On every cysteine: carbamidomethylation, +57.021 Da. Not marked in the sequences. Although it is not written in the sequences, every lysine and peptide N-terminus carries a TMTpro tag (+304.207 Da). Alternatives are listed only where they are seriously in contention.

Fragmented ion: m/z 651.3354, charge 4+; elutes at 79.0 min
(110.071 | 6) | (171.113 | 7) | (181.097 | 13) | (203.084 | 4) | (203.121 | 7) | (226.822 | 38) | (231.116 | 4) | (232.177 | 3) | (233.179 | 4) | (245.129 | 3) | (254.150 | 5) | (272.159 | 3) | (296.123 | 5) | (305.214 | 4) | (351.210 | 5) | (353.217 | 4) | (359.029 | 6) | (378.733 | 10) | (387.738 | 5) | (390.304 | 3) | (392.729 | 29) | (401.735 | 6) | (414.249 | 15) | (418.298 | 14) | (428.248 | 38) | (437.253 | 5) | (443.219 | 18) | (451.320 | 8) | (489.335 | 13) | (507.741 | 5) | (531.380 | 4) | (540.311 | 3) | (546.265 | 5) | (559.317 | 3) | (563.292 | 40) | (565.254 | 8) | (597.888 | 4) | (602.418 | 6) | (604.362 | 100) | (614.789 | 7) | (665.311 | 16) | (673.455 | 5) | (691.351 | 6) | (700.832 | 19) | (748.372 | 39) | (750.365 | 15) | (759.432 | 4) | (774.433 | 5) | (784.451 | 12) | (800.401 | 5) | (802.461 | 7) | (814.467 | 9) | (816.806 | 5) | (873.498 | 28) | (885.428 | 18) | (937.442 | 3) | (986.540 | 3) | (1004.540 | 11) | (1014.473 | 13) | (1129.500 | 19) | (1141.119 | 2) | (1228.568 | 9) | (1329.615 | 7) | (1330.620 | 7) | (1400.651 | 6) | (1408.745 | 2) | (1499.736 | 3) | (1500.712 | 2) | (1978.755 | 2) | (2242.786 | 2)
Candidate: LADPTAMVVATVDEHGQPYQR
Confidence: 0.99
Modified residues: only the fixed ones; Chemical formula: C107[13C]7H181N29[15N]2O36S; Mass error: -2.2 ppm; Cleavages seen: 16 of 20; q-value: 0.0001; Precursor neutral mass: 2601.312 Da; Residues whose order the peaks leave open: P4-T5, P18-R21
Explained peaks: imm H = 110.07, VA internal = 171.11, AM internal = 203.08, MV-CO internal = 203.12, MV internal = 231.12, VAT-H2O internal = 254.15, VAT internal = 272.16, whole tag = 305.21, a1 = 390.30, b1 = 418.30, y7 2+ = 443.22, b2 = 489.34, y8 2+ = 507.74, y4-NH3 = 546.27, y4 = 563.29, y9 2+ = 565.25, b3 = 604.36, y10 2+ = 614.79, y11 2+ = 665.31, y5 = 691.35, y12 2+ = 700.83, y6 = 748.37, y13 2+ = 750.37, b5-H2O = 784.45, b5 = 802.46, b6 = 873.50, y7 = 885.43, b7 = 1004.54, y8 = 1014.47, y9 = 1129.50, y10 = 1228.57, y11 = 1329.62, y11 isotope = 1330.62, y12 = 1400.65

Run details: Protease used: trypsin. Acquisition instrument: Orbitrap Fusion Lumos.